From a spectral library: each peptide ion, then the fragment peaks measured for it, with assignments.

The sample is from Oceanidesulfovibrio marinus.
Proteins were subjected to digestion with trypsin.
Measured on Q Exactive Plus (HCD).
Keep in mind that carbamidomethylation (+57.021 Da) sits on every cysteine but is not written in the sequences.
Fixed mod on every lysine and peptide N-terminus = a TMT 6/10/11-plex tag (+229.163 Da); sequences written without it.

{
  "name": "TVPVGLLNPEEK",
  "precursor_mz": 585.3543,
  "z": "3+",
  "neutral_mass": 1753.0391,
  "peak_list": [[102.055, 6, "imm. E"], [120.081, 18], [136.076, 16], [143.118, 5, "GL-28 internal"], [159.092, 4], [171.113, 4, "GL internal"], [175.119, 6], [187.071, 7], [195.076, 4], [199.108, 13, "PE-28 internal"], [199.181, 4], [213.087, 4], [220.271, 3], [227.103, 18, "PE internal"], [228.134, 16, "LN internal"], [230.170, 28, "whole tag"], [248.181, 4], [254.150, 4, "PVG internal"], [258.156, 4], [264.173, 12], [313.707, 4], [324.162, 4], [331.218, 9, "b1"], [342.218, 19], [356.144, 4, "PEE internal"], [357.205, 14, "y4-18^2"], [366.210, 84, "y4^2"], [375.272, 4], [376.275, 100, "y1"], [398.760, 6], [402.291, 4, "a2"], [406.205, 12], [423.232, 6, "y5^2"], [430.286, 43, "b2"], [447.312, 5], [473.328, 11], [487.271, 8], [487.308, 10, "y2-18"], [505.318, 50, "y2"], [516.268, 4], [558.345, 7], [568.402, 9], [579.293, 6], [583.320, 7], [591.333, 9], [616.350, 13, "y3-18"], [620.343, 8], [626.407, 14, "b4"], [634.361, 27, "y3"], [647.314, 11], [683.429, 91, "b5"], [695.392, 5], [704.418, 5], [713.403, 5, "y4-18"], [731.414, 87, "y4"], [748.399, 7], [762.458, 4], [768.518, 13, "a6"], [796.513, 75, "b6"], [828.431, 4, "y5-17"], [845.456, 17, "y5"], [856.424, 12], [909.597, 15, "b7"], [1023.641, 13, "b8"]]
}
Estimated probability: 0.99